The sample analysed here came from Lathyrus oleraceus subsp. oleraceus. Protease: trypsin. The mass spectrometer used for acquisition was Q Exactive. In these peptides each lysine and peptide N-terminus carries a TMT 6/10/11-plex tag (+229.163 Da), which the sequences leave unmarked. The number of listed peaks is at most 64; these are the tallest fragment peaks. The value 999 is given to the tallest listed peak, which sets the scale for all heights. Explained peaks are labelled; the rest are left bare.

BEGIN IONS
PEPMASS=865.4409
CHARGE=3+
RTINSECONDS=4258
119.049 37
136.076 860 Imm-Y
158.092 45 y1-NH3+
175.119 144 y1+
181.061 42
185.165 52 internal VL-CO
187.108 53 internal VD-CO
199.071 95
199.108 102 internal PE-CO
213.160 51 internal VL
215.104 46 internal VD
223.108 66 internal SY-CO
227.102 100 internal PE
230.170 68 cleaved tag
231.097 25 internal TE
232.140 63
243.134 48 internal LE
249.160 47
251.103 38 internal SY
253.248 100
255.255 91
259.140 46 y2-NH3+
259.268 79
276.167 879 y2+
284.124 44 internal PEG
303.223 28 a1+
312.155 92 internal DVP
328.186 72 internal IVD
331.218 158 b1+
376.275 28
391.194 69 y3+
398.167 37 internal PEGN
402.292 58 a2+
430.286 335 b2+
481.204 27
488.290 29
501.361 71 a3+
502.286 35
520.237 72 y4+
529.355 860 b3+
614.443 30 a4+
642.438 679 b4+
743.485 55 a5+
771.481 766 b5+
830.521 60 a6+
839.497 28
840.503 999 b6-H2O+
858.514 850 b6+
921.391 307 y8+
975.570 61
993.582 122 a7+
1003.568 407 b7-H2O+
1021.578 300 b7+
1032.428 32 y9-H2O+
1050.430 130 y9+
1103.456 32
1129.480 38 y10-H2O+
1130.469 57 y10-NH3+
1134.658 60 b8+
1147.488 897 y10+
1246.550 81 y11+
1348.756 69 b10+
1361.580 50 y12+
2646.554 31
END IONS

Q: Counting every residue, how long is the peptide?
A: It has 21 residues.

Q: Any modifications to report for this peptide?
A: No modification to report.

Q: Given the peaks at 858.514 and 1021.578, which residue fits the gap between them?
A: Gap: 163.064 | Match: tyrosine (Y) | Residue mass: 163.063

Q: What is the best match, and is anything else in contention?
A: TVVLESYIVDVPEGNTEEDTR (confidence 99%)

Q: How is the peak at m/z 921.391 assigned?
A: m/z 921.391 is assigned as y8+, that is, the last 8 residues (GNTEEDTR), charge 1+.

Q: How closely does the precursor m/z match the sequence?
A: Using the theoretical m/z of 865.4393, one obtains an error of +1.8 ppm.

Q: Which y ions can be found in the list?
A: y1, y2, y3, y4, y8, y9, y10, y11 and y12.

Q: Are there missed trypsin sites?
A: None were missed.